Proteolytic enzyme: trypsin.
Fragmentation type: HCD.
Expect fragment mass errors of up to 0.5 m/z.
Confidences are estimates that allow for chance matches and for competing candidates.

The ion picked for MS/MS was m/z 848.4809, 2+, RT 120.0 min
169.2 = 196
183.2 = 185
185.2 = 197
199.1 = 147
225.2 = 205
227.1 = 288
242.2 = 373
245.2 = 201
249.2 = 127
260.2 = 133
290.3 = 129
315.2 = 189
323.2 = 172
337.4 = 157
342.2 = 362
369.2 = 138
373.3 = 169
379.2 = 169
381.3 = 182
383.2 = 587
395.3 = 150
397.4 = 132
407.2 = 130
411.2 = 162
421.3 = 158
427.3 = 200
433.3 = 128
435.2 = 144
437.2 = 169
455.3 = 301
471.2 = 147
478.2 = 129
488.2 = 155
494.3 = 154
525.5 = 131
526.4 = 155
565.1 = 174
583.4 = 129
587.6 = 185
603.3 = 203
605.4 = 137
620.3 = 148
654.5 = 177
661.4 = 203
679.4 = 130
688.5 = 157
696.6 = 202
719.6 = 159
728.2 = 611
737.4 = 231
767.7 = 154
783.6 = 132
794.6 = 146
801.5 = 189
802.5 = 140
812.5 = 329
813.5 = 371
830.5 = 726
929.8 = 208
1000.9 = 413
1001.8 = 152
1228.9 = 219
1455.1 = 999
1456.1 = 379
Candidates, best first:
#1 IQPEDIAQLTVDLLK - high, 99%
PTMs: none
Elemental formula: C76H130N18O25
Precursor mass error: +1.1 ppm
Share of listed intensity explained: 36%
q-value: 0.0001
Observed mass: 1694.947 Da
Stretches of unproven order: I1-Q2, P3-E4, L14-K15
Peak identities: y13 (1455.1) | y13++ (728.2) | y9 (1000.9) | y13 13C (1456.1) | b2 (242.2) | y11 (1228.9) | y8 (929.8) | b2-NH3 (225.2) | b6 (696.6) | y7 (801.5) | y5 (587.6) | y3 (373.3) | y6 (688.5) | y4 (488.2) | b7 (767.7) | y9 13C (1001.8) | y2 (260.2) | b6-NH3 or y12++ (679.4) | b5 (583.4)